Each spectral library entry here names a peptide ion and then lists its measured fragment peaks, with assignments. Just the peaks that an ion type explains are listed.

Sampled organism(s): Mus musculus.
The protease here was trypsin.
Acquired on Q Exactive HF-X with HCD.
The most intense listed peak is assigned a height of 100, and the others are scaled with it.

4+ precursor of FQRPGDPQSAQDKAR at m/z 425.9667
120.081 ... 100.00 (immonium F)
175.120 ... 18.45 (y1)
374.252 ... 15.00 (y3)
388.206 ... 11.33 (y7^2)
443.727 ... 9.29 (y8-NH3^2)
489.279 ... 17.56 (y4)
599.328 ... 16.89 (y5-H2O)
617.336 ... 14.75 (y5)
688.381 ... 6.79 (y6)
701.335 ... 21.91 (b6)
775.402 ... 20.33 (y7)
Confidence: 99%

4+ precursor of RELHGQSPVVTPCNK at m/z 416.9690
129.102 ... 100.00 (y1-H2O)
147.113 ... 40.32 (y1)
244.132 ... 24.56 (y2-NH3)
261.154 ... 22.49 (y2)
361.191 ... 37.72 (b6^2)
395.701 ... 91.46 (b7-H2O^2)
399.235 ... 49.65 (b3)
404.706 ... 98.94 (b7^2)
461.216 ... 66.55 (y4)
502.768 ... 38.62 (b9^2)
536.293 ... 17.22 (b4)
562.264 ... 24.12 (y5)
661.330 ... 10.26 (y6)
721.368 ... 10.97 (b6)
790.394 ... 12.17 (b7-H2O)
808.399 ... 17.17 (b7)
1004.523 ... 3.60 (b9)
Confidence: 99%